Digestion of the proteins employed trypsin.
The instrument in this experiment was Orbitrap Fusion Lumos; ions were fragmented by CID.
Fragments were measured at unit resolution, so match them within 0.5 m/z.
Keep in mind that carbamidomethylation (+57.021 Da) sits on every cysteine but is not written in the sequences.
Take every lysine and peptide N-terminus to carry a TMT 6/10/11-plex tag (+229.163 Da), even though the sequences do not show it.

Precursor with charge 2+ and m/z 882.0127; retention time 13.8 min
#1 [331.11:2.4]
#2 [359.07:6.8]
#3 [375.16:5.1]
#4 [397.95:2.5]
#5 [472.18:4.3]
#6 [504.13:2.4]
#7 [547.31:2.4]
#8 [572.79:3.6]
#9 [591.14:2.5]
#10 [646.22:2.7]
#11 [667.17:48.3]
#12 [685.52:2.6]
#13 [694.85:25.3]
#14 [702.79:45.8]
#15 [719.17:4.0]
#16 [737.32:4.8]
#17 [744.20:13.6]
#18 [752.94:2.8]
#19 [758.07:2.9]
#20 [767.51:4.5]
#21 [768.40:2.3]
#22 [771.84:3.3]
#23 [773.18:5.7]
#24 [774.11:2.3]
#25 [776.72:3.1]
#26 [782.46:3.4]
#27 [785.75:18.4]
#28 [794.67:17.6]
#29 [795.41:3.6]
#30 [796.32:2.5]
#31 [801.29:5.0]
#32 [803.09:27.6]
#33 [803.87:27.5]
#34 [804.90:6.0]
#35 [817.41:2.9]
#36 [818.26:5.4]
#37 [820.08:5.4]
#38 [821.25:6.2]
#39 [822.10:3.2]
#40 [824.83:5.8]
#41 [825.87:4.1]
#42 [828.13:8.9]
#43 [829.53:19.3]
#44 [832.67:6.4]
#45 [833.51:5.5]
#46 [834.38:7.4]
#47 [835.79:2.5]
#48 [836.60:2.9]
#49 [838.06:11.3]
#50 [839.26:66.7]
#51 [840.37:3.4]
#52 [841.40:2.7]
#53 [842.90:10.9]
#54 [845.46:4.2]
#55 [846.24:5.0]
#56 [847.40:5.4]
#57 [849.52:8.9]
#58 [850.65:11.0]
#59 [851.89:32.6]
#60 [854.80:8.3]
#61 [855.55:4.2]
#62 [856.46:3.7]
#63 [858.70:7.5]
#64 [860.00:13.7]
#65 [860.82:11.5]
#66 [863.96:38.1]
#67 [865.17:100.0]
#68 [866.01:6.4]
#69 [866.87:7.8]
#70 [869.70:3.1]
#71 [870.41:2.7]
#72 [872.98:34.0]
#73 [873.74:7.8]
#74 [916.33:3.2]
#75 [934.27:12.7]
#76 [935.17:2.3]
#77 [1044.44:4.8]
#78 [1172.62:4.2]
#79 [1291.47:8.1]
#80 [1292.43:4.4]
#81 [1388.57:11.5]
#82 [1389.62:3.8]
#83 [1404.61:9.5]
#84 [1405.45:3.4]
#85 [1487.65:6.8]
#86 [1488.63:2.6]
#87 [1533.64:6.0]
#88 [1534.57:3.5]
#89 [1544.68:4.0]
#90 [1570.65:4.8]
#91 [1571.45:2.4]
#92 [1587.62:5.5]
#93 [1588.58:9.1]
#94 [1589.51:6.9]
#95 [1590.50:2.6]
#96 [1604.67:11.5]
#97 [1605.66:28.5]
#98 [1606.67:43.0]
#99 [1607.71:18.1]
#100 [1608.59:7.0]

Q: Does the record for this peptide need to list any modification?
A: Nope.

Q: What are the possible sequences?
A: EIKSQQSEVTR [very high, 99%]

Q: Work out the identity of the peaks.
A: 375.16 is y3, 504.13 is y4, 591.14 is y5, 719.17 is y6, 847.40 is y7, 934.27 is y8, 1291.47 is y9, 1404.61 is y10, 702.79 is y10^2+, 359.07 is b1, 472.18 is b2, 829.53 is b3, 1044.44 is b5, 1172.62 is b6, 1388.57 is b8, 694.85 is b8^2+, 1487.65 is b9, 744.20 is b9^2+, 1588.58 is b10, 1570.65 is b10-H2O, 331.11 is a1, 801.29 is a3, 872.98 is precursor-H2O^2+, 935.17 is y8 isotope, 1292.43 is y9 isotope, 1389.62 is b8 isotope, 1405.45 is y10 isotope, 1488.63 is b9 isotope, 1589.51 is b10 isotope

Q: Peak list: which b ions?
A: b1, b2, b3, b5, b6, b8, b9 and b10.

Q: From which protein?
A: SH3 domain-binding glutamic acid-rich-like protein 3 (SH3BGRL3, Q9H299), residues 16 to 26.